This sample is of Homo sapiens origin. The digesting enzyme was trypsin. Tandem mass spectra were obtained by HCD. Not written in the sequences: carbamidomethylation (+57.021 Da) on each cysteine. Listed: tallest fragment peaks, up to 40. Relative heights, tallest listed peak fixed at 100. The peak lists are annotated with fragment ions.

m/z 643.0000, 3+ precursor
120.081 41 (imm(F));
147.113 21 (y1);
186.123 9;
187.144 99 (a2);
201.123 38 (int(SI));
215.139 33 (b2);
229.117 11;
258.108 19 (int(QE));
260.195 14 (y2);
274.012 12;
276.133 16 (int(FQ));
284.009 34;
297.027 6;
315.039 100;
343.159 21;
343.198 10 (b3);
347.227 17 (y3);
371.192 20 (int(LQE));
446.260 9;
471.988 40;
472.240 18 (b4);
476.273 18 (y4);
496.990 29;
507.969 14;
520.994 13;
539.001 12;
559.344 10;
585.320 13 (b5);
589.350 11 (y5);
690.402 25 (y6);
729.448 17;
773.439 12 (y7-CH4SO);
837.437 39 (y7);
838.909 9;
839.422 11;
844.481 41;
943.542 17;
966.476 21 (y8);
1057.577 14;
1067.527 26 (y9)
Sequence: TLQEIFQTEM(+15.99)TIESIK (prob. 90%)
Mods: oxidation on M10
Chemical formula: C84H139N19O30S
Bond coverage: 13 of 15
From protein: Tektin-3 (TEKT3, Q9BXF9)
Residues: 368-383
Organism: Homo sapiens
Neutral mass: 1925.978 Da